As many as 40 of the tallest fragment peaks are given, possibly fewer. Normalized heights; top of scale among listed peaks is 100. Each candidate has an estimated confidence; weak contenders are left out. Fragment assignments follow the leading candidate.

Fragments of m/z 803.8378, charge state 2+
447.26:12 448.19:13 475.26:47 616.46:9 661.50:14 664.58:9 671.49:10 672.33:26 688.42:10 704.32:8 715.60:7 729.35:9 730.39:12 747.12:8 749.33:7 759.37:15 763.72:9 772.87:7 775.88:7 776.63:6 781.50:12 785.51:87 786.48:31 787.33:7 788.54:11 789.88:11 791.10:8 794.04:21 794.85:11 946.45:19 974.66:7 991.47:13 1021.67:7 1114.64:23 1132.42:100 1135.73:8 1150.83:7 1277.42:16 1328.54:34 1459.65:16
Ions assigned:
- 475.26: y4
- 661.50: y5 +W
- 991.47: y8 +DTN
- 1277.42: y11 +NGD
- 616.46: b6
- 946.45: b9 +DTN
- 1132.42: b10 +W
- 1328.54: b12 +PV
- 1459.65: b13 +M
- 1114.64: b10-18
Peptide call: DITNGDDTNWPVME [fairly confident, 90%]
Calculated mass: 1605.6617 Da
Share of listed intensity explained: 42%
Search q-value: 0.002
Precursor neutral mass: 1605.661 Da

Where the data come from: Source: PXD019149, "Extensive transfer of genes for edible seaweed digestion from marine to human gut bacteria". Sample species: Bacteroides thetaiotaomicron. Sample conditions: strain: 3731. The protein sample was treated with trypsin for digestion. Recorded on LTQ Orbitrap Classic. Fragment tolerance: 0.5 m/z.